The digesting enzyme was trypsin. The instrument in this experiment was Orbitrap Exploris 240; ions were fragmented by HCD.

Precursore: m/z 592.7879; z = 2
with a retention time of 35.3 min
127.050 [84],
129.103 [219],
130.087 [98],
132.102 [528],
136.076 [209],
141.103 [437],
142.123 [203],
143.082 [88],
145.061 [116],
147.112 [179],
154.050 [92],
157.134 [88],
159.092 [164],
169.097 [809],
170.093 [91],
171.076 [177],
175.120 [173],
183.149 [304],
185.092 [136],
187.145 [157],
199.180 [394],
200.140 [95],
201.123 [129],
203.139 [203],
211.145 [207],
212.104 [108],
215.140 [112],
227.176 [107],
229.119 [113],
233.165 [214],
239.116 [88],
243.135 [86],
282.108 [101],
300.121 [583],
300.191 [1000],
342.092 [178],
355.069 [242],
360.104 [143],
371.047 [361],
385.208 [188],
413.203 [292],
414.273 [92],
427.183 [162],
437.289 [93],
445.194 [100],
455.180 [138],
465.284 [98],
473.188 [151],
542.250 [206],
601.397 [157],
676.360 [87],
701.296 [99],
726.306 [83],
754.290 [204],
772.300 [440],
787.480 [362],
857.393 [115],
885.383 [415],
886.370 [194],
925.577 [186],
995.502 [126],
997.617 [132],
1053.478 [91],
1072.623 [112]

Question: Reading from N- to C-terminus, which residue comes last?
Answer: That is leucine or isoleucine (L/I).

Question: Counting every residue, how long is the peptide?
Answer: Peptide length = 11 residues.

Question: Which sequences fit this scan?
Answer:
* EDDLPSDLPAL [0.99]

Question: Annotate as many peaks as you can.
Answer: 132.102: y1, 203.139: y2, 282.108: int PSD-H2O, 300.121: int PSD, 300.191: y3, 342.092: b3-H2O, 360.104: b3, 413.203: int DLPS, 445.194: a4, 455.180: b4-H2O, 473.188: b4, 754.290: b7-H2O, 772.300: b7, 857.393: a8, 885.383: b8, 1053.478: b10

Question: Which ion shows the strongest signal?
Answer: Ion: y3. m/z: 300.191. Corresponds to the last 3 residues (PAL), charge 1+.